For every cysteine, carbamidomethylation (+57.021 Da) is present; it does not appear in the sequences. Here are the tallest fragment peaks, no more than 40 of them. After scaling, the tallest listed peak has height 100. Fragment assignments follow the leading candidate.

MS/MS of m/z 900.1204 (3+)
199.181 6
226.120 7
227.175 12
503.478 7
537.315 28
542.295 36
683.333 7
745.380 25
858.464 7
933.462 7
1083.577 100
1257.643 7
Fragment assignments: y9 at 1083.577, y9++ at 542.295, y6 at 745.380, b2 at 227.175, internal QP at 226.120, b9 at 933.462, y7 at 858.464, internal PTQENL at 683.333, a2 at 199.181
Potential peptides:
* LLMATSGMQPTQENLPQIEQEALR (0.60)
Observed mass: 2697.339 Da

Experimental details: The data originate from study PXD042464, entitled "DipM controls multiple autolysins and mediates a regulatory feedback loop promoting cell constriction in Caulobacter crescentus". The material is from Caulobacter vibrioides. The sample: strain: NA1000 derivative; material: cells; extract: anti-FLAG co-immunoprecipitation after formaldehyde crosslinking. The protease here was trypsin. The fragmentation method was HCD, and the measurements were made on Q Exactive Plus.